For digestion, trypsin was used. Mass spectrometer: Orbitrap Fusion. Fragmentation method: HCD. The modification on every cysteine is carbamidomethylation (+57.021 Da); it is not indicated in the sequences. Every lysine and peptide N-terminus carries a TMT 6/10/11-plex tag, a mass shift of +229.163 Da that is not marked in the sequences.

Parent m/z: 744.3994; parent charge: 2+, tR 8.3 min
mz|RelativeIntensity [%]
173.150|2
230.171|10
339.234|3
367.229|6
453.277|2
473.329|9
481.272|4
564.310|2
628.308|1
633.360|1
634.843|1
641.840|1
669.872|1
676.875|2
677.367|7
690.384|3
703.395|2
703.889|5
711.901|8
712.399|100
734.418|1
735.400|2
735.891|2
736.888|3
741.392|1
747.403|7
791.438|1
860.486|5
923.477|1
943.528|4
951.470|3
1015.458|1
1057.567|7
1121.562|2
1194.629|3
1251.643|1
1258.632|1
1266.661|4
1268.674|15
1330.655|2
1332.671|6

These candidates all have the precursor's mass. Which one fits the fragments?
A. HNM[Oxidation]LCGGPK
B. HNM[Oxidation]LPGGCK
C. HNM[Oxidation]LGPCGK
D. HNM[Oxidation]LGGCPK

D, which is HNM[Oxidation]LGGCPK. Match counts for b and y ions: 9 for A, 7 for B, 8 for C and 11 for D.

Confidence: 0.99
Peak annotations: prec-CH4SO²⁺ at 712.399 | intact tag at 230.171 | y2 at 473.329 | y8-CH4SO at 1057.567 | y5 at 747.403 | b1 at 367.229 | y6 at 860.486 | y7-CH4SO at 943.528 | b2 at 481.272 | a1 at 339.234 | y4 at 690.384 | b7-CH4SO at 951.470 | a2 at 453.277 | b3-CH4SO at 564.310 | prec-NH3²⁺ at 735.891 | y8 at 1121.562 | b3 at 628.308 | b7 at 1015.458 | b5-CH4SO at 734.418 | y3 at 633.360 | b6-CH4SO at 791.438 | b4 at 741.392